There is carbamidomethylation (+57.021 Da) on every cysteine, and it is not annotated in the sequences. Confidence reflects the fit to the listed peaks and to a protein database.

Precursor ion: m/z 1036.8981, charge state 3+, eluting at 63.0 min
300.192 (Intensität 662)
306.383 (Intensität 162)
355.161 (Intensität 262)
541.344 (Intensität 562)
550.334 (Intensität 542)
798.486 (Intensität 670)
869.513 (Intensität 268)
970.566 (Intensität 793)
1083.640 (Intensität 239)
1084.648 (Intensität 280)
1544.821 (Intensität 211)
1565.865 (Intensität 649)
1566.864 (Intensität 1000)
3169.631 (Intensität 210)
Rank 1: SLVIHPGSTTHAQLTPEQQLTAGVTPGLVR
Match probability: 0.90
Modified residues: none | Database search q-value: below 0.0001 | Observed mass: 3107.672 Da
Fragment assignments:
b3 300.192
int PEQ 355.161
y5 541.344
b5 550.334
y8 798.486
y9 869.513
y10 970.566
y11 1083.640
y11 M+1 1084.648
y15 1565.865
y15 M+1 1566.864

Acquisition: The sample derives from Microbacterium sp. Experimental condition: strain: HG3. The digest was prepared with trypsin. Spectra were acquired on Q Exactive HF.